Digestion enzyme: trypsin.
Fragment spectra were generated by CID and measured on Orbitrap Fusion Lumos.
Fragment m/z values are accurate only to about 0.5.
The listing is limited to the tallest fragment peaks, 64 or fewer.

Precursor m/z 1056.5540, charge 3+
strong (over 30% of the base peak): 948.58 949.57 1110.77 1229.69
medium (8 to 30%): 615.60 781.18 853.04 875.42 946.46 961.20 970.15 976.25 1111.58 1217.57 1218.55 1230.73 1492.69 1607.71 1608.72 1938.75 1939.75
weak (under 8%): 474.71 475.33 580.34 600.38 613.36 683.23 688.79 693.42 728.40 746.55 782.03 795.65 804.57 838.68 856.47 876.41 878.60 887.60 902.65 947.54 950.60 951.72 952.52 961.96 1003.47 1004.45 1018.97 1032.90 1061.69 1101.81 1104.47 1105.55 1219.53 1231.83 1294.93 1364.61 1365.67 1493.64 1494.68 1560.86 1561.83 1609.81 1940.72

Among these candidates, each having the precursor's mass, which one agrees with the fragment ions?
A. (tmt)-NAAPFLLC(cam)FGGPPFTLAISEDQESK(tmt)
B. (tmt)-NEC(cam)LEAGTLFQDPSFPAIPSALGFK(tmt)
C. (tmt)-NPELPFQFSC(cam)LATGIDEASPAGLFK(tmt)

It's B: (tmt)-NEC(cam)LEAGTLFQDPSFPAIPSALGFK(tmt). Matched b and y ions by option: 2 for A, 25 for B and 6 for C.

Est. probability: 0.99
Peak labels:
580.34  y3
693.42  y4
948.58  y7
474.71  y7^2
1061.69  y8
1229.69  y10
615.60  y10^2
688.79  y11^2
1560.86  y13
781.18  y13^2
838.68  y14^2
902.65  y15^2
976.25  y16^2
875.42  b5
946.46  b6
1003.47  b7
1104.47  b8
1217.57  b9
1364.61  b10
1492.69  b11
1607.71  b12
804.57  b12^2
853.04  b13^2
1938.75  b15
970.15  b15^2
1110.77  b18^2
728.40  b4-18
961.20  b15-18^2
876.41  b5 M+1
949.57  y7 M+1
1004.45  b7 M+1
1105.55  b8 M+1
1218.55  b9 M+1
1230.73  y10 M+1
1365.67  b10 M+1
1493.64  b11 M+1
1561.83  y13 M+1
1608.72  b12 M+1
1939.75  b15 M+1